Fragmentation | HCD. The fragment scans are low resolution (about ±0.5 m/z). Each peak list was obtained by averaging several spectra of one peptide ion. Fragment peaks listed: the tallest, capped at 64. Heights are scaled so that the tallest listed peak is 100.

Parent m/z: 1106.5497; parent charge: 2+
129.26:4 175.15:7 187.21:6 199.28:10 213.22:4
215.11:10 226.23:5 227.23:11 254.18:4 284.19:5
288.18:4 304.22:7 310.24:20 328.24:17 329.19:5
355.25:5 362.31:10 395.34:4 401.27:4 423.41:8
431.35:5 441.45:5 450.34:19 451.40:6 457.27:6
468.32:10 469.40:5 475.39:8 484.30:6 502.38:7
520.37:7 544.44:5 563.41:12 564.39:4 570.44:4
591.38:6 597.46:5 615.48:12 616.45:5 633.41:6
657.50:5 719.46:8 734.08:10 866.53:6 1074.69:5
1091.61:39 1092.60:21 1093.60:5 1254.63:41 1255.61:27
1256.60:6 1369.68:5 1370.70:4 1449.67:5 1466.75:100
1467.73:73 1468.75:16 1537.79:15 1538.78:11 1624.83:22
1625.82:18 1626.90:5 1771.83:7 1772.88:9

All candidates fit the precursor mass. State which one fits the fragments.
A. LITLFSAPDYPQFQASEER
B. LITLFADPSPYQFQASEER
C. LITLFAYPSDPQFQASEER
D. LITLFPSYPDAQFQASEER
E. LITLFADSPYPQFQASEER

LITLFSAPDYPQFQASEER, choice A.

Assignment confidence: 99%
Assignments: y1 at 175.15; a2 at 199.28; b2 at 227.23; y2 at 304.22; b3-H2O at 310.24; b3 at 328.24; b4-H2O at 423.41; b4 at 441.45; y4-H2O at 502.38; y4 at 520.37; b5-H2O at 570.44; y5 at 591.38; b6-H2O at 657.50; y6 at 719.46; y12++ at 734.08; y7 at 866.53; y9-NH3 at 1074.69; y9 at 1091.61; y9 iso1 at 1092.60; y10 at 1254.63; y10 iso1 at 1255.61; y11 at 1369.68; y11 iso1 at 1370.70; y12-NH3 at 1449.67; y12 at 1466.75; y12 iso1 at 1467.73; y13 at 1537.79; y13 iso1 at 1538.78; y14 at 1624.83; y14 iso1 at 1625.82; y15 at 1771.83; y15 iso1 at 1772.88